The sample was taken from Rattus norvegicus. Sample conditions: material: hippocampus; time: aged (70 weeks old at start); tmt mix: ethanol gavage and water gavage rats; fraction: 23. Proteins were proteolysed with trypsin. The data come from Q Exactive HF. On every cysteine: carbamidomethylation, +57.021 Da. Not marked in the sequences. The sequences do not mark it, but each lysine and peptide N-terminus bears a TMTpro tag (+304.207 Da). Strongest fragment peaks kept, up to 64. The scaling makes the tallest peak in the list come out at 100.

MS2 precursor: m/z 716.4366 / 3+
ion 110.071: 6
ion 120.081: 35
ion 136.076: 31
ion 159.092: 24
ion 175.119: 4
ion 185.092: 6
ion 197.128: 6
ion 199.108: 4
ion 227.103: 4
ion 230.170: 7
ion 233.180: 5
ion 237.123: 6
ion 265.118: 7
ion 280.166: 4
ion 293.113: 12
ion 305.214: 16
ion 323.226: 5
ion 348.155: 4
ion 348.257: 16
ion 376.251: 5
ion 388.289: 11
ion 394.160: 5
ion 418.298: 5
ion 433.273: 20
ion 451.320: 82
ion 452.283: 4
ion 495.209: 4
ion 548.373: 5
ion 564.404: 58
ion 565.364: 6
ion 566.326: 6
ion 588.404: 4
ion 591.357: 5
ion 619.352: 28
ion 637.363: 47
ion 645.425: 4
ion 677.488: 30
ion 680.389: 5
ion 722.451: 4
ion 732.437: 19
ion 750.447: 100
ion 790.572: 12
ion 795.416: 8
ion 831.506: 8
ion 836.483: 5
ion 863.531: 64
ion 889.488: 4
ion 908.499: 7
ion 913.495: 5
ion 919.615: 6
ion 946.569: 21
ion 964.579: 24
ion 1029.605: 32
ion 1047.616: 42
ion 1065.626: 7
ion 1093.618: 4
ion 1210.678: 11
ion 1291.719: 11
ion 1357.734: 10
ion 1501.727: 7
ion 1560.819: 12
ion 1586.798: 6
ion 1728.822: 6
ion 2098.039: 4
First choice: FNALITTYEILLK
Certainty: 99%
Other contenders: none close
PTMs: only the fixed ones
Formula: C90[13C]14H169N17[15N]4O26
Monoisotopic mass: 2146.2899 Da
Matched intensity: 71%
Backbone bonds with an ion: 12 of 12
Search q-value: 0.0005
Protein match: Chromodomain helicase DNA binding protein 2 (Chd2, A0A0G2KA92)
Taxon: Rattus norvegicus
Order not fixed by the main ion series: none
Peaks accounted for:
ion 110.071: 6 (?)
ion 120.081: 35 (imm. F)
ion 136.076: 31 (imm. Y)
ion 159.092: 24 (?)
ion 175.119: 4 (?)
ion 185.092: 6 (?)
ion 197.128: 6 (?)
ion 199.108: 4 (?)
ion 227.103: 4 (?)
ion 230.170: 7 (?)
ion 233.180: 5 (?)
ion 237.123: 6 (int(TY-CO))
ion 265.118: 7 (int(TY))
ion 280.166: 4 (?)
ion 293.113: 12 (int(YE))
ion 305.214: 16 (cleaved tag)
ion 323.226: 5 (?)
ion 348.155: 4 (?)
ion 348.257: 16 (?)
ion 376.251: 5 (?)
ion 388.289: 11 (?)
ion 394.160: 5 (int(TYE))
ion 418.298: 5 (?)
ion 433.273: 20 (?)
ion 451.320: 82 (y1+)
ion 452.283: 4 (b1+)
ion 495.209: 4 (int(TTYE))
ion 548.373: 5 (?)
ion 564.404: 58 (y2+)
ion 565.364: 6 (?)
ion 566.326: 6 (b2+)
ion 588.404: 4 (?)
ion 591.357: 5 (?)
ion 619.352: 28 (b3-H2O+)
ion 637.363: 47 (b3+)
ion 645.425: 4 (?)
ion 677.488: 30 (y3+)
ion 680.389: 5 (?)
ion 722.451: 4 (a4+)
ion 732.437: 19 (b4-H2O+)
ion 750.447: 100 (b4+)
ion 790.572: 12 (y4+)
ion 795.416: 8 (?)
ion 831.506: 8 (?)
ion 836.483: 5 (?)
ion 863.531: 64 (b5+)
ion 889.488: 4 (?)
ion 908.499: 7 (?)
ion 913.495: 5 (?)
ion 919.615: 6 (y5+)
ion 946.569: 21 (b6-H2O+)
ion 964.579: 24 (b6+)
ion 1029.605: 32 (?)
ion 1047.616: 42 (b7-H2O+)
ion 1065.626: 7 (b7+)
ion 1093.618: 4 (?)
ion 1210.678: 11 (b8-H2O+)
ion 1291.719: 11 (?)
ion 1357.734: 10 (b9+)
ion 1501.727: 7 (?)
ion 1560.819: 12 (?)
ion 1586.798: 6 (?)
ion 1728.822: 6 (?)
ion 2098.039: 4 (?)